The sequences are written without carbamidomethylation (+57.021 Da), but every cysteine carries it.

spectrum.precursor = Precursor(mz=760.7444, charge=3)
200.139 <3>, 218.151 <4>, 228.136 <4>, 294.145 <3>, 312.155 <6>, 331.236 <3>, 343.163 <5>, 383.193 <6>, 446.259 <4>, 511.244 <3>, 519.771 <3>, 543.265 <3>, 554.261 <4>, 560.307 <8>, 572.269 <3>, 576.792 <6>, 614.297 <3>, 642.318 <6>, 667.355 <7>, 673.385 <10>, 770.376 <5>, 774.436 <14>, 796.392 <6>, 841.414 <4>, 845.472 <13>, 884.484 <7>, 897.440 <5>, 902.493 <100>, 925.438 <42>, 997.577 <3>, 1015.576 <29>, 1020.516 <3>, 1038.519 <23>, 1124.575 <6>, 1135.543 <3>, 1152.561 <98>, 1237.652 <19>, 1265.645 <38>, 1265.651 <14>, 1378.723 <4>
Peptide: [-17.0265]-QSIAQREEINILGATLNDLAK
Confidence in the match: 99%
Theoretical neutral mass: 2279.2121 Da
Bonds covered: 17 of 20
Protein: Testis specific 10 (TSGA10, A0A8D1HWX1)
Organism: Sus scrofa
Measured neutral mass: 2279.211 Da
Interpreted peaks:
m/z 200.14: y2-H2O
m/z 218.15: y2
m/z 228.14: internal-IN
m/z 294.15: b3-H2O
m/z 312.16: b3
m/z 331.24: y3
m/z 343.16: internal-LND
m/z 383.19: b4
m/z 446.26: y4
m/z 511.24: b5
m/z 519.77: b9²⁺
m/z 560.31: y5
m/z 576.79: b10²⁺
m/z 667.36: b6
m/z 673.39: y6
m/z 774.44: y7
m/z 796.39: b7
m/z 845.47: y8
m/z 884.48: y9-H2O
m/z 897.44: a8
m/z 902.49: y9
m/z 925.44: b8
m/z 997.58: y10-H2O
m/z 1015.58: y10
m/z 1020.52: b9-H2O
m/z 1038.52: b9
m/z 1124.58: a10
m/z 1135.54: b10-NH3
m/z 1152.56: b10
m/z 1237.65: a11
m/z 1265.65: b11
m/z 1378.72: b12

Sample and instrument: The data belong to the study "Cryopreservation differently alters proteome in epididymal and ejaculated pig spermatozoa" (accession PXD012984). Organism of origin: Sus scrofa domesticus. The study compares the proteome of fresh and frozen-thawed boar spermatozoa taken from the cauda epididymis and from the ejaculate of the same boars, which differ in how well they survive freezing. Four sperm sources (fresh and frozen-thawed, epididymal and ejaculated) were quantified by SWATH with three technical replicates each. The sample: material: spermatozoa. Proteins were subjected to digestion with trypsin. The instrument was TripleTOF 5600.